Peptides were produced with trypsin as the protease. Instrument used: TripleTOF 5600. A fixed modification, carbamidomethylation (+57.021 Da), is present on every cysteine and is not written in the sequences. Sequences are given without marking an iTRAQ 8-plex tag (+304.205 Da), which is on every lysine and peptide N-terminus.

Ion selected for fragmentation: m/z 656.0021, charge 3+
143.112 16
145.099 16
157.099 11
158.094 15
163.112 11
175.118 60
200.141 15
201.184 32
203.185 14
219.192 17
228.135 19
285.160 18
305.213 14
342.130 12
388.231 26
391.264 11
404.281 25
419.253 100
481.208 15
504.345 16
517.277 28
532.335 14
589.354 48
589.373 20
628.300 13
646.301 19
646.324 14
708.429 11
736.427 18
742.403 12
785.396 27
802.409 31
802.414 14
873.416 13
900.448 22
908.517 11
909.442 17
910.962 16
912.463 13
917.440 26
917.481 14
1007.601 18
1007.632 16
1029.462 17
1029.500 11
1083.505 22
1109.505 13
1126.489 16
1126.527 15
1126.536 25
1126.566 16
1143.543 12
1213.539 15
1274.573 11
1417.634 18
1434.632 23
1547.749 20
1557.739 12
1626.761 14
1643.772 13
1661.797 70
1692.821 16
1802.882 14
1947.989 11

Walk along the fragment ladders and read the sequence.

The neutral mass is 1964.984 Da for the 3+ precursor at m/z 656.0021.

y series, read from the C-terminus, starting from water plus a proton (19.018):
y1 175.118: +156.100 = R
y3 388.231: +213.113 = a gap that fits G + R, or N + V (order open)
y4 517.277: +129.046 = E
y5 646.324: +129.047 = E
y6 802.414: +156.090 = R
y7 917.440: +115.026 = D
y9 1143.543: +226.103 = a gap that fits E + P (order open)
y 1547.749: +404.206 = an unread stretch
Interval from the last y ion to the full peptide (MH+): 418.24 = N with the terminal +304.21

b series from the N-terminal end, starting value H+ (1.007):
b1 419.253: +418.246 = N with the terminal +304.21
b2 532.335: +113.082 = L/I
b3 589.354: +57.019 = G
b4 736.427: +147.073 = F
b 1692.821: +956.394 = an unread stretch
Mass difference, last b ion to MH+ minus H2O: 255.16 = a gap that fits R + V (order open)

From b 736.427, y 1143.543 and the neutral mass: 87.03 = S
From b 1692.821, y 388.231 and the neutral mass: 114.05 = N
From b 1692.821, y 175.118 and the neutral mass: 99.06 = V

Together the steps give NLGFS{226.103}DREENVR, with each open stretch written as its mass. I and L are not distinguished.

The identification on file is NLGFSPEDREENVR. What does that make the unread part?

- PE: calculated 226.095, observed 226.103
The peptide's calculated mass is 1964.986 Da.

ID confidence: 0.99
Assignments:
| m/z | ion |
|---|---|
| 158.094 | y1-NH3 |
| 175.118 | y1 |
| 305.213 | intact tag |
| 342.130 | internal-PED |
| 388.231 | y3 |
| 391.264 | a1 |
| 419.253 | b1 |
| 504.345 | a2 |
| 517.277 | y4 |
| 532.335 | b2 |
| 589.354 | b3 |
| 628.300 | y5-H2O |
| 646.324 | y5 |
| 708.429 | a4 |
| 736.427 | b4 |
| 785.396 | y6-NH3 |
| 802.414 | y6 |
| 917.440 | y7 |
| 1029.462 | y8-NH3 |
| 1126.527 | y9-NH3 |
| 1143.543 | y9 |
| 1213.539 | y10-NH3 |
| 1417.634 | y12-NH3 |
| 1434.632 | y12 |
| 1547.749 | y13 |
| 1692.821 | b12 |